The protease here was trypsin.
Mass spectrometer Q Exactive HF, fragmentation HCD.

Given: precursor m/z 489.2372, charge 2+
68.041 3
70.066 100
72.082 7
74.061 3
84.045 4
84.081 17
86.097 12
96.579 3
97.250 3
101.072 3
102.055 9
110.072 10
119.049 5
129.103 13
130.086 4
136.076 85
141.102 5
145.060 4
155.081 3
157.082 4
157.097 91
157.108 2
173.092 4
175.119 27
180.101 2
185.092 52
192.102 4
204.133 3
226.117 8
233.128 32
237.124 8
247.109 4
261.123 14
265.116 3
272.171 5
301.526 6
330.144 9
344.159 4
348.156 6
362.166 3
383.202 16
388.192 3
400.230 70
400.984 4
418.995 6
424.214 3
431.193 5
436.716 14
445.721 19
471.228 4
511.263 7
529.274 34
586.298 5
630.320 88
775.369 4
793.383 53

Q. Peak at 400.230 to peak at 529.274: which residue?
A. Between the peaks lies a gap of 129.044, matching glutamate (E), for which the residue mass is 129.043.

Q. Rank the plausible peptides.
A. SPYTEPQR
Posterior probability: 99%
Not ruled out: n/a

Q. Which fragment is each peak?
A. 175.12 y1, 400.23 y3, 529.27 y4, 630.32 y5, 793.38 y6, 445.72 y7++, 185.09 b2, 348.16 b3, 157.11 y1-H2O, 383.20 y3-NH3, 511.26 y4-H2O, 775.37 y6-H2O, 388.19 y6-H2O++, 436.72 y7-H2O++, 330.14 b3-H2O, 431.19 b4-H2O, 157.10 a2, 226.12 int. PQ, 233.13 int. PY-CO, 261.12 int. PY, 70.07 immonium P, 74.06 immonium T, 84.05 immonium E-H2O, 101.07 immonium Q, 102.06 immonium E, 136.08 immonium Y

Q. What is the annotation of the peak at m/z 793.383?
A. The peak at m/z 793.383 is y6: the last 6 residues (YTEPQR), charge 1+.